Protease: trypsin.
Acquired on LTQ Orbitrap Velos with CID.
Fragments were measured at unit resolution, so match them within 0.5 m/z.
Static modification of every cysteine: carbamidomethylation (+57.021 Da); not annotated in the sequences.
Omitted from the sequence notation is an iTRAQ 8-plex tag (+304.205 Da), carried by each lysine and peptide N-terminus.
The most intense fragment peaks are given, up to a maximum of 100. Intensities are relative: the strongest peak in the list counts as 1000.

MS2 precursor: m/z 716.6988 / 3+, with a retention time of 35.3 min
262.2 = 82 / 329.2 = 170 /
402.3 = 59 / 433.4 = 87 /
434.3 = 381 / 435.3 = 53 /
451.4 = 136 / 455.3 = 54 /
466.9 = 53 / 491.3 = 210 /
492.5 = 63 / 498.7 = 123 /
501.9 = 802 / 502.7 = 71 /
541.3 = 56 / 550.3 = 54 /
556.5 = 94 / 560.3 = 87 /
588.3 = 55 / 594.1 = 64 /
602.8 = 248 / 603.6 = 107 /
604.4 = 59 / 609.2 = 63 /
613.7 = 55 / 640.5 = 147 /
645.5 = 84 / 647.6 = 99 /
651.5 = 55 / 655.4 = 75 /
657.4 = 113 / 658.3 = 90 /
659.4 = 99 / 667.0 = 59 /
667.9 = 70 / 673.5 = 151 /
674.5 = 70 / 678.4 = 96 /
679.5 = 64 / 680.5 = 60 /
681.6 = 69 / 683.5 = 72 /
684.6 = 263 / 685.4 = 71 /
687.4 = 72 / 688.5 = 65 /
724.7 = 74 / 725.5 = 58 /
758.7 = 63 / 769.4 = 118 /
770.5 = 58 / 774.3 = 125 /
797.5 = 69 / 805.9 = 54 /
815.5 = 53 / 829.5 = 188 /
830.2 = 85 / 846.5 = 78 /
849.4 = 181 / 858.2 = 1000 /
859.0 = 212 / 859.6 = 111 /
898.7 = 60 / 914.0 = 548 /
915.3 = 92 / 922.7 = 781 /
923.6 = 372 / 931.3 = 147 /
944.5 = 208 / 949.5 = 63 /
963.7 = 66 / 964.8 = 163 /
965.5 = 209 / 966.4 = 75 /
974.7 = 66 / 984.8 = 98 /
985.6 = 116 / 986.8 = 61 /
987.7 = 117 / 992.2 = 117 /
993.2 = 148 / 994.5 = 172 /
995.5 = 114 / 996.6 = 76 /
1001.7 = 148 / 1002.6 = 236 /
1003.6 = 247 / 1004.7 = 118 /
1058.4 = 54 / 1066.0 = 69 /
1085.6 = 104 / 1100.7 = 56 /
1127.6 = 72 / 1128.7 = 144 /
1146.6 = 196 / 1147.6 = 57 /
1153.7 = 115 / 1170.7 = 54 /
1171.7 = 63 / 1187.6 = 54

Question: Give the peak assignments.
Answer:
| m/z | ion |
|---|---|
| 402.3 | y3 +NIR |
| 657.4 | y5 +VR |
| 1002.6 | y8 +SEE |
| 501.9 | y8(2+) |
| 602.8 | y10(2+) +SD |
| 829.5 | y15(2+) |
| 858.2 | y16(2+) +G |
| 434.3 | b1 +E |
| 491.3 | b2 +G |
| 588.3 | b3 +P |
| 815.5 | b6 +IGG |
| 944.5 | b7 +E |
| 1146.6 | b9 +SD |
| 931.3 | b15(2+) |
| 987.7 | b16(2+) +I |
| 640.5 | y5-NH3 |
| 1187.6 | y10-NH3 |
| 683.5 | b4-H2O |
| 797.5 | b6-H2O |
| 560.3 | a3 |
| 435.3 | b1+i |
| 492.5 | b2+i |
| 1147.6 | b9+i |

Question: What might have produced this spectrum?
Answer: EGPIGGESDSEEVRNIR (99%)

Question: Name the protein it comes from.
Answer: MTCL family member 3 (Mtcl3, A0ABK0L8H3, Rattus norvegicus), residues 771 to 787.

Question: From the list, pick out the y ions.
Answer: y3, y5, y8, y10, y15 and y16.

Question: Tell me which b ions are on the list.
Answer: b1, b2, b3, b6, b7, b9, b15 and b16.